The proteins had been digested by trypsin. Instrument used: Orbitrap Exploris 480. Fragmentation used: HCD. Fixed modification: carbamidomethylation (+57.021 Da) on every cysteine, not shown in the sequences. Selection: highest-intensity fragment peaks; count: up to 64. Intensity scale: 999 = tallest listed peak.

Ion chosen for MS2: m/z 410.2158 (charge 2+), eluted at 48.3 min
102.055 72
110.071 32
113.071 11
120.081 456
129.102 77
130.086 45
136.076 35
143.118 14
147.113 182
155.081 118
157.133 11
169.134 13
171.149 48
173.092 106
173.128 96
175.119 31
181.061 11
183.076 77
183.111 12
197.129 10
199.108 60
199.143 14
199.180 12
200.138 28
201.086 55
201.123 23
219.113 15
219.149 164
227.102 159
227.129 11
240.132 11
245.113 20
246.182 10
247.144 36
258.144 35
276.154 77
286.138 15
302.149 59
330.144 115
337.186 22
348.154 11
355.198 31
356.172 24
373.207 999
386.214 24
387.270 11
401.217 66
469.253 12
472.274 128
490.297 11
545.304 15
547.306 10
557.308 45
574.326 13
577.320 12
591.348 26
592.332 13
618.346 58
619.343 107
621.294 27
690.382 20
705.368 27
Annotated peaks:
- 147.11: y1
- 276.15: y2
- 373.21: y3
- 472.27: y4
- 619.34: y5
- 690.38: y6
- 201.09: b2
- 348.15: b3
- 129.10: y1-H2O
- 130.09: y1-NH3
- 258.14: y2-H2O
- 355.20: y3-H2O
- 183.08: b2-H2O
- 330.14: b3-H2O
- 102.06: a1
- 173.09: a2
- 169.13: int VP-CO
- 197.13: int VP
- 199.11: int PE-CO
- 219.11: int AF
- 219.15: int FV-CO
- 227.10: int PE
- 247.14: int FV
- 120.08: imm(F)
Top hit: EAFVPEK
Assignment confidence: firm, 99%
Modifications: none | Precursor error: -0.5 ppm | Matched intensity: 75% | Bond coverage: 6 of 6 | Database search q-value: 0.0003 | Neutral mass: 818.417 Da | Order not shown by the fragments: none